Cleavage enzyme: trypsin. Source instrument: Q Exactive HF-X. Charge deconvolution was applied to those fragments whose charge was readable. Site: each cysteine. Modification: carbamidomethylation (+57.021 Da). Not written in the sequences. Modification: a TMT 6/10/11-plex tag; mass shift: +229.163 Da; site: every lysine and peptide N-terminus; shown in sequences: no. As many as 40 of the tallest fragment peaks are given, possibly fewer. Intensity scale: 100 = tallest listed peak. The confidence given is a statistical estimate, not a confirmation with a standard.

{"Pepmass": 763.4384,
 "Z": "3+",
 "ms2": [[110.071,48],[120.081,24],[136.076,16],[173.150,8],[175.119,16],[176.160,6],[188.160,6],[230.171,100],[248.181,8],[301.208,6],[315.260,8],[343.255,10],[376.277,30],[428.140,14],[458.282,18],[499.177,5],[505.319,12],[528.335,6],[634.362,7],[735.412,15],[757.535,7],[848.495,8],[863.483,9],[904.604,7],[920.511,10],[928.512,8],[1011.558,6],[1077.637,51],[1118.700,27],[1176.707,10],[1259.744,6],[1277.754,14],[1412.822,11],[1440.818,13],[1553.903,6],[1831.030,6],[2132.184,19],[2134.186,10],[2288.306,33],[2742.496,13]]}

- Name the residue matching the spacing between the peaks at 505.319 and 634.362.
  The two peaks differ by 129.043; this matches glutamate (E), residue mass 129.043.

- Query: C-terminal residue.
  Lysine, K.

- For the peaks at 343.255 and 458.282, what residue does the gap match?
  The gap is 115.027, which matches aspartate (D), residue mass 115.027.

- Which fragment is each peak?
  230.171,intact tag
1077.637,b5
2288.306,prec
376.277,y1
120.081,F immonium
458.282,b2
136.076,Y immonium
735.412,y4
1277.754,b7
1440.818,b8
505.319,y2
1412.822,a8
1176.707,b6
343.255,b1
315.260,a1
848.495,y5
634.362,y3
1259.744,b7-H2O
1011.558,y6
1553.903,b9
1831.030,y11

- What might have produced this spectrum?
  IDFKDVTYLTEEK
Probability correct: 99%
Not ruled out: none found

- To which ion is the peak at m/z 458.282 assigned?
  The peak at m/z 458.282 is b2: the first 2 residues (ID), charge 1+.

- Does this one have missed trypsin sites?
  The sequence shows 1: after K4.